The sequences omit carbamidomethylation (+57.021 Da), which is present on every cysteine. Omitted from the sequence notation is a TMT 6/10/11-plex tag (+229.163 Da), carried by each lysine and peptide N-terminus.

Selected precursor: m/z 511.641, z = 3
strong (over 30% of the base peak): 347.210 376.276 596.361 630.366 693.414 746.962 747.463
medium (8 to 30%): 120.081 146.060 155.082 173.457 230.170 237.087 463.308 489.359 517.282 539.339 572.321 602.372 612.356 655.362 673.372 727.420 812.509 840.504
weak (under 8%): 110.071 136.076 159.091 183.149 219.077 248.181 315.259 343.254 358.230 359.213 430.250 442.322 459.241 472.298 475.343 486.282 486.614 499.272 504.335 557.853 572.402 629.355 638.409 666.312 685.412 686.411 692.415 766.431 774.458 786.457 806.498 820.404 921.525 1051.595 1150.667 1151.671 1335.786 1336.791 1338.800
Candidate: EASLPLPGYK
Est. probability: 0.99
Modified residues: only the fixed ones | Protein match: Plastin-1 (PLS1, Q14651) | Observed mass: 1531.901 Da
Fragment annotation:
376.276,y1
539.339,y2
596.361,y3
693.414,y4
347.210,y4++
806.498,y5
359.213,b1
430.250,b2
517.282,b3
630.366,b4
727.420,b5
840.504,b6
499.272,b3-H2O
612.356,b4-H2O
602.372,a4
812.509,a6
155.082,int. PG
136.076,Y immonium
230.170,tag ion

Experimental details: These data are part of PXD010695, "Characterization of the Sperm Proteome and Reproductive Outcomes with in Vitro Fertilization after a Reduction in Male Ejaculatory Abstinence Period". Taxonomy: Homo sapiens. Recorded for this sample: material: sperm from semen; clinical group: normal. Digested with trypsin. Spectra were acquired by HCD fragmentation; the instrument was Orbitrap Fusion.